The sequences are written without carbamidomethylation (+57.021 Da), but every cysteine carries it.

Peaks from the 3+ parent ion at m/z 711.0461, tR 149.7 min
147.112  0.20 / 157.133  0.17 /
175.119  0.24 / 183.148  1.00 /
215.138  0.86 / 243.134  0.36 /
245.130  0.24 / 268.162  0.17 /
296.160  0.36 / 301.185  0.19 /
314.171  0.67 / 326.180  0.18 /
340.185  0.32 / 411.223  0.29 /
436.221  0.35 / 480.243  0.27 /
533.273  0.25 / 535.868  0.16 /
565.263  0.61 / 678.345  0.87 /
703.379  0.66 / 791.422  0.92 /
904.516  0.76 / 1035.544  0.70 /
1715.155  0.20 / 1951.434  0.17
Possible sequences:
1. EIALPIEACVMLLLETGMK (0.99)
PTMs: only the fixed ones
Mass error: +1.2 ppm
Share of listed intensity explained: 67%
Backbone bonds with an ion: 9 of 18
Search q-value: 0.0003
Protein: Rho GTPase-activating protein 17 (ARHGAP17, Q68EM7)
Residues: 264-282
Taxon: Homo sapiens
Observed mass: 2130.116 Da
Matched peaks:
y1 147.112
a2 215.138
b2 243.134
internal-ML 245.130
b3-H2O 296.160
b3 314.171
internal-PIE 340.185
internal-PIEA 411.223
y4 436.221
y5 565.263
y6 678.345
y7 791.422
y8 904.516
y9 1035.544

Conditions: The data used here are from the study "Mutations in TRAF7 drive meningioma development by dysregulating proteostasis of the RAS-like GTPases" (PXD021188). In terms of species, the sample is from Homo sapiens. Conditions of this sample: material: primary meningeal cells; extract: tryptic digest, total proteome. The digest was prepared with trypsin. Instrument used: Q Exactive HF.